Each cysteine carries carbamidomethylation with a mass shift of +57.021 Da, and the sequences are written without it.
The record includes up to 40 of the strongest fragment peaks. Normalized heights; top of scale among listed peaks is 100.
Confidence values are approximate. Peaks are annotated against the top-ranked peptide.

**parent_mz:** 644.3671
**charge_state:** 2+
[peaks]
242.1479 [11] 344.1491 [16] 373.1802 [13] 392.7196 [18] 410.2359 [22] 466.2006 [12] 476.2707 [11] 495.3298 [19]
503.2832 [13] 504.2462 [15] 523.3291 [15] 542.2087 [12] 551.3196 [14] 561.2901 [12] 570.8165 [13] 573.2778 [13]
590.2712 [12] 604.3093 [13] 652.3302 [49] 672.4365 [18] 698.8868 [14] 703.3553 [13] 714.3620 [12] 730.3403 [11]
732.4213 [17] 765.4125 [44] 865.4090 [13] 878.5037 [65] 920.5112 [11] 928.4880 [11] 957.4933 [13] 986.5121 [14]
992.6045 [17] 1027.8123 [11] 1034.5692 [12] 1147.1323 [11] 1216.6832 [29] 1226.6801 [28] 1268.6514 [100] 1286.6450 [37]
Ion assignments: {"b4": 410.2359, "a5": 495.3298, "b5": 523.3291, "y5": 652.3302, "y6": 765.4125, "y7": 878.5037, "y10": 1216.6832}
Ranking:
1. APLQLLHPWGR (90%)
Molecular formula: C61H94N18O13
Calculated monoisotopic mass: 1286.7248 Da
Precursor error: -4.0 ppm
Explained intensity: 30%
Cleavages seen: 4 of 10
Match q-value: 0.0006
Source protein: Putative TLX1 neighbor protein (TLX1NB, P0CAT3)
Protein positions: 2-12
Observed mass: 1286.720 Da

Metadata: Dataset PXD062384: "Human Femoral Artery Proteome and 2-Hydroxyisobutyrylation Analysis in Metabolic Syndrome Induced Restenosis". The biological material was derived from Homo sapiens. The proteins had been digested by trypsin. Acquisition was done on timsTOF Pro. Note that fragments of known charge are reported as if singly charged.